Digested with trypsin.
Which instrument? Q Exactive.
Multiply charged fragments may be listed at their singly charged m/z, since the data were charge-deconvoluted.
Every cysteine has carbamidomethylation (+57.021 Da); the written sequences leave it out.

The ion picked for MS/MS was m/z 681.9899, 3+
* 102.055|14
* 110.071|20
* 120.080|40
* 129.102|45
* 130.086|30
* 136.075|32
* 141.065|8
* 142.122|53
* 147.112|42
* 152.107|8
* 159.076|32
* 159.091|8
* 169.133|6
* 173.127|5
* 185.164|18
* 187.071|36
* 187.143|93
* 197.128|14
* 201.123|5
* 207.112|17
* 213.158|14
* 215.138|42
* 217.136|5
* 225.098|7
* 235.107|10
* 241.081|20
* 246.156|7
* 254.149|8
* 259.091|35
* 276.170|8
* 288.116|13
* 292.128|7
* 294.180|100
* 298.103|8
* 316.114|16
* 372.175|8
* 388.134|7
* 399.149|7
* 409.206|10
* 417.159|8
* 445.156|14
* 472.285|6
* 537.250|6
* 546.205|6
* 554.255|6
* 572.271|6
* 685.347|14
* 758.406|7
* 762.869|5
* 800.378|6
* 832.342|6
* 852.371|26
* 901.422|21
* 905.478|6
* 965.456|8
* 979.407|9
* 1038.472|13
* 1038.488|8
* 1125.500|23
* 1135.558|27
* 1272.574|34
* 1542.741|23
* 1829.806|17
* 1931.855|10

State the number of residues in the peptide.
It has 17 residues.

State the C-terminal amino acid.
It is lysine (K).

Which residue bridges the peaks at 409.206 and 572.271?
Observed difference: 163.065. Matching residue: tyrosine (Y). Residue mass: 163.063.

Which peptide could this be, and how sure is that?
ITGEEEIFSHTDLYDFK (99%)

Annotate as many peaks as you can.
{"y2": 294.180, "a2": 187.143, "y1-H2O": 129.102, "b2": 215.138, "y1": 147.112, "immonium F": 120.080, "internal-GE": 187.071, "internal-EE": 259.091, "y10": 1272.574, "immonium Y": 136.075, "internal-TG": 159.076, "y1-NH3": 130.086, "y9": 1125.500, "y7": 901.422, "immonium H": 110.071, "internal-EE-H2O": 241.081, "y15": 1829.806, "internal-FS-CO": 207.112, "internal-GEE": 316.114, "immonium E": 102.055, "y5": 685.347, "internal-GEEE": 445.156, "b2-H2O": 197.128, "internal-TGE": 288.116, "internal-FS": 235.107, "y3": 409.206, "y2-H2O": 276.170, "y8": 1038.488, "internal-TGEE": 417.159, "internal-TG-H2O": 141.065, "internal-GEE-H2O": 298.103, "internal-EEI": 372.175, "b3-H2O": 254.149, "internal-SH": 225.098, "internal-EEE": 388.134, "y4": 572.271, "y4-H2O": 554.255, "y6": 800.378}

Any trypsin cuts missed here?
Count: 0.